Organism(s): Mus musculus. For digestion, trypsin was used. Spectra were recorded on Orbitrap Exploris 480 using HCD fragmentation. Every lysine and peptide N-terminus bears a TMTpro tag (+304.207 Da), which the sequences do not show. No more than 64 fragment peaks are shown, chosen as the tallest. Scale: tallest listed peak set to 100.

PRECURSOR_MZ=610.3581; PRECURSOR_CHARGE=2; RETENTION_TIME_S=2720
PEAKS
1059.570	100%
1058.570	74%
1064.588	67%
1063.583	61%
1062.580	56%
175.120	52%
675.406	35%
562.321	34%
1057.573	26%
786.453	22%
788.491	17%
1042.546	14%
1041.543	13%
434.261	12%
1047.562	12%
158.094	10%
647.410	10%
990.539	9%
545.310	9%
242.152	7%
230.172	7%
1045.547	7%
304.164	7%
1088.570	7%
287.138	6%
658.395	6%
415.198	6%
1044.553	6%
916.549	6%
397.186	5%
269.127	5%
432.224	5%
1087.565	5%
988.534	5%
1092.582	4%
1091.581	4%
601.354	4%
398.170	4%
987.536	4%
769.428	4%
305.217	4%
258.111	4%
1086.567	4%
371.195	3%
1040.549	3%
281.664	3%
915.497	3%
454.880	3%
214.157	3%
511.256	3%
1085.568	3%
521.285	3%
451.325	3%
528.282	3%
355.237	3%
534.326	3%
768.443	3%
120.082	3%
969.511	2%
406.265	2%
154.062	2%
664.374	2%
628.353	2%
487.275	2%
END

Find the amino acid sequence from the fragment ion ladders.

The precursor, m/z 610.3581 with charge state 2+, has neutral mass 1218.702 Da.

y ions in order from the C-terminus, measured from water plus a proton (19.018):
y1 175.120: +156.102 = R
y2 304.164: +129.044 = E
y3 432.224: +128.060 = Q
y4 545.310: +113.086 = L/I
y5 658.395: +113.085 = L/I
y6 786.453: +128.058 = Q
MH+ minus the last y ion: 433.26 = E with the terminal +304.21

b ladder from the N-terminus, baseline proton = 1.007:
b1 434.261: +433.254 = E with the terminal +304.21
b2 562.321: +128.060 = Q
b3 675.406: +113.085 = L/I
b4 788.491: +113.085 = L/I
b5 916.549: +128.058 = Q
The last b ion falls 285.15 short of MH+ minus water, which corresponds to possibly E + R, or V + W

The matched peptide reads EQILQER and has a calculated mass of 1218.689 Da. Note that the steps do not separate L from I.

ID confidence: very strong, 99%
Labelled peaks: y(1) = 175.120, y(2) = 304.164, y(3) = 432.224, y(4) = 545.310, y(5) = 658.395, y(6) = 786.453, b(1) = 434.261, b(2) = 562.321, b(3) = 675.406, b(4) = 788.491, b(5) = 916.549, y(1)-NH3 = 158.094, y(2)-NH3 = 287.138, y(3)-NH3 = 415.198, y(4)-NH3 = 528.282, y(6)-H2O = 768.443, y(6)-NH3 = 769.428, a(1) = 406.265, a(2) = 534.326, a(3) = 647.410, p-H2O^2+ = 601.354, internal QIL = 355.237, internal LQE = 371.195, tag ion = 305.217